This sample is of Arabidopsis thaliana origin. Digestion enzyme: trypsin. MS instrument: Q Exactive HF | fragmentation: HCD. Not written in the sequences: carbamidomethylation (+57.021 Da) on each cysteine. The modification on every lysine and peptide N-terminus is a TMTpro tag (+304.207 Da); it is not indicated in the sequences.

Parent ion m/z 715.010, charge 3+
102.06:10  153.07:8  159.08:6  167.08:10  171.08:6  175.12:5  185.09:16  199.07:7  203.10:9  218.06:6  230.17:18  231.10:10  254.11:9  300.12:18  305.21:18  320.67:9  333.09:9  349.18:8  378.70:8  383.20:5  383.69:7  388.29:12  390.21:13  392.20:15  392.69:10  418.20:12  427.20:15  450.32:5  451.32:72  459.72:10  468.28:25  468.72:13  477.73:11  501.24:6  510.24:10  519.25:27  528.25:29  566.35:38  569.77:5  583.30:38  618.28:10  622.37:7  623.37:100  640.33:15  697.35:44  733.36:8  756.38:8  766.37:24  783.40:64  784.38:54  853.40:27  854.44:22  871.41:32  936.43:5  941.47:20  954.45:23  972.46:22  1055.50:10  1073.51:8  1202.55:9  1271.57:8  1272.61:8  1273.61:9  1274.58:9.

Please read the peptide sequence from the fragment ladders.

The precursor at m/z 715.010, charge 3+, has a neutral mass of 2142.008 Da.

y-ion series, C-terminus onward, starting at 19.018 (water plus a proton):
y1 451.32: +432.30 = K(+304.21)
y2 566.35: +115.03 = D
y3 623.37: +57.02 = G
y4 783.40: +160.03 = C(+57.02)
y5 854.44: +71.04 = A
y6 941.47: +87.03 = S
y? 1272.61: +331.14 = an unread stretch
The last y ion falls 870.41 short of MH+, which corresponds to an unread stretch

The b ladder begins at 1.007 (a proton) and is read from the N-terminus:
b1 468.28: +467.27 = Y with the terminal +304.21
b2 583.30: +115.02 = a gap consistent with D
b3 640.33: +57.03 = G
b4 697.35: +57.02 = G
b5 784.38: +87.03 = S
b6 871.41: +87.03 = S
b7 972.46: +101.05 = T
b8 1073.51: +101.05 = T
b9 1202.55: +129.04 = E

Partial sequence: Y(115.02 Da)GGSSTTESACGDK.

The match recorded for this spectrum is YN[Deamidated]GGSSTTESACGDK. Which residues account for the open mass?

115.02: N[Deamidated], 115.027 by calculation
Its calculated mass is 2142.003 Da, and the precursor gives 2142.008.

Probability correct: 99%
Marked peaks:
y3: 623.37
y1: 451.32
y4: 783.40
b5: 784.38
b4: 697.35
b2: 583.30
y2: 566.35
b6: 871.41
b6-H2O: 853.40
b1: 468.28
b5-H2O: 766.37
b7-H2O: 954.45
b7: 972.46
y5: 854.44
y6: 941.47
intact tag: 305.21
int TT-H2O: 185.09
b3: 640.33
y4++: 392.20
int TE: 231.10
b8-H2O: 1055.50
immonium E: 102.06
int TT: 203.10
int CGD: 333.09
b9: 1202.55
y9 13C: 1273.61
b10-H2O: 1271.57
b8: 1073.51
a5: 756.38
y9: 1272.61
y4-NH3++: 383.69
int SA: 159.08
int CG: 218.06
y4-H2O++: 383.20